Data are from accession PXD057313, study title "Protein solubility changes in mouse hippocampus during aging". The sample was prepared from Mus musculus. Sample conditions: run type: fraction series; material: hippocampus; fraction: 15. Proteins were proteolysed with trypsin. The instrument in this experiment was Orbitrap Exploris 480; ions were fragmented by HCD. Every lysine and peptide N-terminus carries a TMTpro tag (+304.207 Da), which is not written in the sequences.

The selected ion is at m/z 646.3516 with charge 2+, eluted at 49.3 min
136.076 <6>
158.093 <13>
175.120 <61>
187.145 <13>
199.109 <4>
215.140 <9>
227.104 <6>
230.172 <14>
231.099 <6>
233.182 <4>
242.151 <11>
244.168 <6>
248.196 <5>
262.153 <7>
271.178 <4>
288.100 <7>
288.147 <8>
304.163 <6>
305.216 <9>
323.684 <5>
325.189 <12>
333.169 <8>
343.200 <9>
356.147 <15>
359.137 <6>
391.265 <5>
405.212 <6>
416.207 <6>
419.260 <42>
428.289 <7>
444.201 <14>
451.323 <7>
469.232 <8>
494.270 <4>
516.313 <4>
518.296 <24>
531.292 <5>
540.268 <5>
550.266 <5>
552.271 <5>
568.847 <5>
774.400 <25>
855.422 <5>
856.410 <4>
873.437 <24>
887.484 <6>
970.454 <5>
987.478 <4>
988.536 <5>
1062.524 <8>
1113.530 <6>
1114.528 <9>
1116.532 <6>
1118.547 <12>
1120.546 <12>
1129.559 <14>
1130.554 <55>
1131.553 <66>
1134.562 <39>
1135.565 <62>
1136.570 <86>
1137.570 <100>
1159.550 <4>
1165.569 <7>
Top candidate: NPEELTER [0.99]
Modifications: only the fixed ones; Calculated mass: 1290.6740 Da; Error: +11.3 ppm; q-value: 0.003; Protein match: G protein-activated inward rectifier potassium channel 2 (Kcnj6, P48542); Taxon: Mus musculus
Explained peaks:
136.076 <6> = none
158.093 <13> = y1-NH3
175.120 <61> = y1
187.145 <13> = none
199.109 <4> = none
215.140 <9> = none
227.104 <6> = none
230.172 <14> = none
231.099 <6> = none
233.182 <4> = none
242.151 <11> = none
244.168 <6> = none
248.196 <5> = none
262.153 <7> = none
271.178 <4> = none
288.100 <7> = none
288.147 <8> = none
304.163 <6> = y2
305.216 <9> = intact tag
323.684 <5> = none
325.189 <12> = none
333.169 <8> = none
343.200 <9> = none
356.147 <15> = int. PEE
359.137 <6> = none
391.265 <5> = a1
405.212 <6> = y3
416.207 <6> = none
419.260 <42> = b1
428.289 <7> = none
444.201 <14> = none
451.323 <7> = none
469.232 <8> = int. PEEL
494.270 <4> = none
516.313 <4> = b2
518.296 <24> = y4
531.292 <5> = none
540.268 <5> = none
550.266 <5> = none
552.271 <5> = none
568.847 <5> = none
774.400 <25> = b4
855.422 <5> = y7-H2O
856.410 <4> = y7-NH3
873.437 <24> = y7
887.484 <6> = b5
970.454 <5> = none
987.478 <4> = none
988.536 <5> = b6
1062.524 <8> = none
1113.530 <6> = none
1114.528 <9> = none
1116.532 <6> = none
1118.547 <12> = none
1120.546 <12> = none
1129.559 <14> = none
1130.554 <55> = none
1131.553 <66> = none
1134.562 <39> = none
1135.565 <62> = none
1136.570 <86> = none
1137.570 <100> = none
1159.550 <4> = none
1165.569 <7> = none